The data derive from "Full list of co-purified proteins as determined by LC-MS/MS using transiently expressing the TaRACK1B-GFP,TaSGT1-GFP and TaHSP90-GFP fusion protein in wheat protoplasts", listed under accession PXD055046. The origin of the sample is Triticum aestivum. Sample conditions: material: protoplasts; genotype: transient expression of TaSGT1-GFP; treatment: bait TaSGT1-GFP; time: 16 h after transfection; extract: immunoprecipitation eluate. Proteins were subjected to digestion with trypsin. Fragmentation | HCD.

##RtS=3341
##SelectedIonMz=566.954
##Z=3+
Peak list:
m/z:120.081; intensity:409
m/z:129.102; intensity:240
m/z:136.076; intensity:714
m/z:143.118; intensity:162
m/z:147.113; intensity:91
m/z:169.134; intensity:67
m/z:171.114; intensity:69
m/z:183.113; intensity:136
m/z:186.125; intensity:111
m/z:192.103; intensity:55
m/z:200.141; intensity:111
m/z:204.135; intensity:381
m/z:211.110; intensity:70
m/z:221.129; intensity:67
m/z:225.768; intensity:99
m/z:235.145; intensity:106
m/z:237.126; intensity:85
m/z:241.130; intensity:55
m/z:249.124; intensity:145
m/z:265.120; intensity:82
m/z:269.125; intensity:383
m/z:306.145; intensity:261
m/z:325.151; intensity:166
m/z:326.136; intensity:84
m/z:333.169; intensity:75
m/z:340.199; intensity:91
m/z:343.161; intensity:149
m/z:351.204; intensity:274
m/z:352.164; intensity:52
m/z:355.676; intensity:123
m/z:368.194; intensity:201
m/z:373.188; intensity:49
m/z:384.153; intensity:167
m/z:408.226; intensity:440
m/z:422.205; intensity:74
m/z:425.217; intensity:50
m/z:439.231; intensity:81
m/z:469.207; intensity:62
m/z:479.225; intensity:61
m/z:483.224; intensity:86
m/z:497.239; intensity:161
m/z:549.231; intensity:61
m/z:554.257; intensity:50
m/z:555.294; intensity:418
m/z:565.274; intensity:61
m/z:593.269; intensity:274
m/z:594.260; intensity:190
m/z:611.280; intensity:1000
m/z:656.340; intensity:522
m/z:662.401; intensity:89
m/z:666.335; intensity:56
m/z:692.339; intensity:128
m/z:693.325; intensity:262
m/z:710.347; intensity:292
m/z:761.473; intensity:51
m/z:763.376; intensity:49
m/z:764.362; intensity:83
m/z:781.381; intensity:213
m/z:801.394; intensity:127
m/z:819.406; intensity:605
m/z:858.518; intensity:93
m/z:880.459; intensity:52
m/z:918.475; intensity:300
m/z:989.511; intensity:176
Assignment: QVDPGNVAVYTFGFGK
Confidence: confident
Intensity explained: 87%; Bond coverage: 12 of 15; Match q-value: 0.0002; Order taken from the database: Q1-D3, P4-G5
What each peak is: 611.280 = b6, 136.076 = Y immonium, 819.406 = y7, 656.340 = y6, 408.226 = y4, 555.294 = y5, 120.081 = F immonium, 269.125 = internal-PGN, 204.135 = y2, 918.475 = y8, 710.347 = b7, 593.269 = b6-H2O, 351.204 = y3, 693.325 = b7-NH3, 306.145 = internal-TFG, 129.102 = y1-H2O, 781.381 = b8, 368.194 = internal-PGNV, 594.260 = b6-NH3, 989.511 = y9, 384.153 = internal-DPGN, 325.151 = b3-H2O, 143.118 = internal-VA-CO, 497.239 = b5, 343.161 = b3, 249.124 = internal-TF, 692.339 = b7-H2O, 801.394 = y7-H2O, 200.141 = a2, 186.125 = y2-H2O, 147.113 = y1, 237.126 = internal-YT-CO, 326.136 = b3-NH3, 764.362 = b8-NH3, 265.120 = internal-YT, 439.231 = internal-PGNVA, 422.205 = b4-H2O, 211.110 = b2-NH3, 171.114 = internal-VA, 221.129 = internal-TF-CO, 469.207 = internal-YTFG, 479.225 = b5-H2O, 352.164 = internal-FGF, 880.459 = b9, 763.376 = b8-H2O